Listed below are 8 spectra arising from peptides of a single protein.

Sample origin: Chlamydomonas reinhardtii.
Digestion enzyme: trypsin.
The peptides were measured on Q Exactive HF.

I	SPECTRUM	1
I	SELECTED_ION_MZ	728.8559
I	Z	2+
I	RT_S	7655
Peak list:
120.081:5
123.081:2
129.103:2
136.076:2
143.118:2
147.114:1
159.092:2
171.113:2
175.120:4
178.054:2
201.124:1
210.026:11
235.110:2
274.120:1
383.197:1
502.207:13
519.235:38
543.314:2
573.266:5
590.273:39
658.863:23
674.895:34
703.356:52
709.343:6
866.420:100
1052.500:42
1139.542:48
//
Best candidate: GIFSWYLAPSC(+57.02)R (99%)
Marked peaks: y_1 175.120 | y_4 519.235 | y_5 590.273 | y_6 703.356 | y_7 866.420 | y_8 1052.500 | y_9 1139.542 | b_2 171.113 | y_4-NH3 502.207 | a_2 143.118 | internal FS 235.110 | internal SW 274.120 | immonium F 120.081 | immonium Y 136.076 | immonium W 159.092

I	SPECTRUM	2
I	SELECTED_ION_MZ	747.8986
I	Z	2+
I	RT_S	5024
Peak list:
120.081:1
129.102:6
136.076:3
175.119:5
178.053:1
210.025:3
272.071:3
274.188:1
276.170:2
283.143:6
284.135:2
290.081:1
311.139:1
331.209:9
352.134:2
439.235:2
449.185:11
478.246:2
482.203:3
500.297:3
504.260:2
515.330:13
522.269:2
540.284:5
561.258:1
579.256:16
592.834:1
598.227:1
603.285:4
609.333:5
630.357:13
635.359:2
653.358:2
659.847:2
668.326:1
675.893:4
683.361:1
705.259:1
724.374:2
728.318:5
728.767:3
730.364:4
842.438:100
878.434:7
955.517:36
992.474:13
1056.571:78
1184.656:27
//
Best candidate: YFKTLPDDLAGVR (99%)
Marked peaks: y_1 175.119 | y_2 274.188 | y_3 331.209 | y_5 515.330 | y_6 630.357 | y_8 842.438 | y_9 955.517 | y_10 1056.571 | y_11 1184.656 | y_11^2+ 592.834 | b_2 311.139 | b_3 439.235 | b_4 540.284 | b_5 653.358 | b_4-H2O 522.269 | b_5-H2O 635.359 | a_2 283.143 | internal FK 276.170 | immonium F 120.081 | immonium Y 136.076

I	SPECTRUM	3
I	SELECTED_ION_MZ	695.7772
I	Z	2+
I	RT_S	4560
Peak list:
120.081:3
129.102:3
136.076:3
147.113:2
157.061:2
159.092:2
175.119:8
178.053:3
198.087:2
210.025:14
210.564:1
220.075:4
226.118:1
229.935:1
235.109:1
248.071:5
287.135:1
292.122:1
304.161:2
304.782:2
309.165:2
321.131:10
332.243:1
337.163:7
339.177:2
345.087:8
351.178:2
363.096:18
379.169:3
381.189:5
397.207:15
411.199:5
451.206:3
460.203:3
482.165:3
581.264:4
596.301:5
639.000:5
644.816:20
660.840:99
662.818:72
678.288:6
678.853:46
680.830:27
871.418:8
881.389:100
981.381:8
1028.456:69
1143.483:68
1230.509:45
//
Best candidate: C(+57.02)SDFWNNYER (99%)
Marked peaks: y_1 175.119 | y_2 304.161 | y_4 581.264 | y_6 881.389 | y_7 1028.456 | y_8 1143.483 | y_9 1230.509 | b_2 248.071 | b_3 363.096 | y_2-NH3 287.135 | y_5-NH3 678.288 | b_3-H2O 345.087 | a_2 220.075 | immonium F 120.081 | immonium Y 136.076 | immonium W 159.092

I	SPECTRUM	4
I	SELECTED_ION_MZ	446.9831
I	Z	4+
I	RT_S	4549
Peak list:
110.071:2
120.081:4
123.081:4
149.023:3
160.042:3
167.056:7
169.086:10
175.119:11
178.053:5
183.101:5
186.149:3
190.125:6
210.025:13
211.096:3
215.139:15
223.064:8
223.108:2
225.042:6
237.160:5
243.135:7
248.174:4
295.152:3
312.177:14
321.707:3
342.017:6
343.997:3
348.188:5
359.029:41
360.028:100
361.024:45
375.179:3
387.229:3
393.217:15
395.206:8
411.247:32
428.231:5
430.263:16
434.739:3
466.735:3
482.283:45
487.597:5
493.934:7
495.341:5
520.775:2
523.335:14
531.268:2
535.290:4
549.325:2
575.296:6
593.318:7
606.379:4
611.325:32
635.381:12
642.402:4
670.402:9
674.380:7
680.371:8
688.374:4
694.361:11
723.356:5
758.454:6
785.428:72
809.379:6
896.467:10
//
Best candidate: IEPLRGVFDM(+15.99)EAVHR (99%)
Marked peaks: y_1 175.119 | y_2 312.177 | y_3 411.247 | y_4 482.283 | y_5 611.325 | b_2 243.135 | y_2-NH3 295.152 | y_5-H2O 593.318 | y_6-CH4SO 694.361 | a_2 215.139 | internal PLRGV 523.335 | internal PLRGVF 670.402 | immonium H 110.071 | immonium F 120.081

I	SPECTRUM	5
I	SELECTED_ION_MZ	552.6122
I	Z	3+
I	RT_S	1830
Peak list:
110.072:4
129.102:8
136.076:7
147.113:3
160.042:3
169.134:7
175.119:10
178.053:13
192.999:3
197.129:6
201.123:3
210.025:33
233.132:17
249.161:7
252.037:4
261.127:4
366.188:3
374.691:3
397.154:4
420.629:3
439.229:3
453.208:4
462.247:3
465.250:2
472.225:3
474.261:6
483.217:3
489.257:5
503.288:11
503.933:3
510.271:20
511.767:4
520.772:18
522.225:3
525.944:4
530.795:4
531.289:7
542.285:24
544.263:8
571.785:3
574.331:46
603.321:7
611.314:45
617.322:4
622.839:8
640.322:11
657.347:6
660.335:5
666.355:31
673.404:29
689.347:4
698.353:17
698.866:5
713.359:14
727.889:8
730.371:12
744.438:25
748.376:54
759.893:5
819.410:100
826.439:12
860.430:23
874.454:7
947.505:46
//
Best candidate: M(+15.99)LSTM(+15.99)LKAHTATYR (99%)
Marked peaks: y_1 175.119 | y_3 439.229 | y_4 510.271 | y_5 611.314 | y_6 748.376 | y_6^2+ 374.691 | y_7 819.410 | y_8 947.505 | y_8^2+ 474.261 | y_9^2+ 530.795 | y_12^2+ 698.353 | b_2 261.127 | y_6-H2O 730.371 | y_8-H2O^2+ 465.250 | y_12-CH4SO^2+ 666.355 | y_12-H2O^2+ 689.347 | b_2-CH4SO 197.129 | a_2 233.132 | internal LS 201.123 | immonium H 110.072 | immonium Y 136.076

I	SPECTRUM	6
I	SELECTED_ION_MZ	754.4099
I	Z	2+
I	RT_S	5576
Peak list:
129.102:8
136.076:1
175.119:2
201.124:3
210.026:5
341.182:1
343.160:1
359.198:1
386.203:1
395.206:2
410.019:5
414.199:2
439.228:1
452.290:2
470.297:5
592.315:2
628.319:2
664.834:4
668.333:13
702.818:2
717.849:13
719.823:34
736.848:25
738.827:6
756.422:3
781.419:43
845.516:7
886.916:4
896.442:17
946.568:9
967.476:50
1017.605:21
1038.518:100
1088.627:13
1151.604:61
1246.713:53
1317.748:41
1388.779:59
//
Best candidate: DIKLAADIGSTTFR (99%)
Marked peaks: y_1 175.119 | y_6 668.333 | y_7 781.419 | y_8 896.442 | y_9 967.476 | y_10 1038.518 | y_11 1151.604 | b_4 470.297 | b_4-H2O 452.290 | a_2 201.124
Probable second peptide in the scan: SGITTAADGVAAGTAATASSKALLR, 3+, precursor 754.41. Ions: y_8 845.516 | y_9 946.568 | y_10 1017.605 | y_13 1246.713 | y_14 1317.748 | y_15 1388.779

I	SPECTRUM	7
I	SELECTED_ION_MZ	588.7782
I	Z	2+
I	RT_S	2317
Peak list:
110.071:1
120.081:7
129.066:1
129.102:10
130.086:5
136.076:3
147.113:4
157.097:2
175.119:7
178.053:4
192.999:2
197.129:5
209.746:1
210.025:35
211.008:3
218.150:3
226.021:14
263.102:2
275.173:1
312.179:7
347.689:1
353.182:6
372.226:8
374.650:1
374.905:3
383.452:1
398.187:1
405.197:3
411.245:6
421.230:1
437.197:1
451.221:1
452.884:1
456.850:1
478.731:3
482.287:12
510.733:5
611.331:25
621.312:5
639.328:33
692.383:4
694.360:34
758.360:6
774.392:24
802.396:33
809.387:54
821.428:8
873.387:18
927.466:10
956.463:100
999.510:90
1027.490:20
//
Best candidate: GVFDM(+15.99)EAVHR (99%)
Marked peaks: y_1 175.119 | y_2 312.179 | y_3 411.245 | y_4 482.287 | y_5 611.331 | y_6 758.360 | y_7 873.387 | y_7^2+ 437.197 | y_8^2+ 510.733 | b_2 157.097 | y_6-CH4SO 694.360 | y_7-CH4SO 809.387 | y_7-CH4SO^2+ 405.197 | y_8-CH4SO 956.463 | y_8-CH4SO^2+ 478.731 | a_2 129.102 | immonium H 110.071 | immonium F 120.081

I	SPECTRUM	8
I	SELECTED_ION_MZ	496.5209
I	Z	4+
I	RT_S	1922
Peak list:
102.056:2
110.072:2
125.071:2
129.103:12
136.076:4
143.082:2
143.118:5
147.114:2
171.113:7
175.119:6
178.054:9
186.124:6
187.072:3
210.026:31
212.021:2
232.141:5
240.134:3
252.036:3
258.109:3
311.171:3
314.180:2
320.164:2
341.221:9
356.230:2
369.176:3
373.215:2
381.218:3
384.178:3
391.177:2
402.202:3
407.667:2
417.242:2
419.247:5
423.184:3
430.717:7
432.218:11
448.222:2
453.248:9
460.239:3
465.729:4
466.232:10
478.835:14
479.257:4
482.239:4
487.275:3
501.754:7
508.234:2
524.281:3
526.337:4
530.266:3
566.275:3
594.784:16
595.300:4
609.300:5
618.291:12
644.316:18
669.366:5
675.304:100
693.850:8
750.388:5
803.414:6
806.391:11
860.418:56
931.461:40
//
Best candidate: VAAGGKLVVGEAAGKGGEAEGR (99%)
Marked peaks: y_1 175.119 | y_2 232.141 | y_4 432.218 | y_6 618.291 | y_7 675.304 | y_8 803.414 | y_8^2+ 402.202 | y_9 860.418 | y_9^2+ 430.717 | y_10 931.461 | y_10^2+ 466.232 | y_11^2+ 501.754 | y_12^2+ 566.275 | y_13^2+ 594.784 | y_14^2+ 644.316 | y_15^2+ 693.850 | y_16^2+ 750.388 | b_2 171.113 | a_2 143.118 | internal AA 143.082 | internal GK 186.124 | internal GE 187.072 | internal GEA 258.109 | internal GGKL 356.230 | immonium E 102.056

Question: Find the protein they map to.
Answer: Glycoside hydrolase (CHLRE_03g171050v5, A0A2K3DX29).

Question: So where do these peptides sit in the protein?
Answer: CSDFWNNYER (69-78), DIKLAADIGSTTFR (79-92), IEPLRGVFDMEAVHR (100-114), GVFDMEAVHR (105-114), MLSTMLKAHTATYR (208-221), GIFSWYLAPSCR (313-324), YFKTLPDDLAGVR (438-450), VAAGGKLVVGEAAGKGGEAEGR (478-499).

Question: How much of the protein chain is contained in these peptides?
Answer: Together they cover 100 out of 508 residues (20%).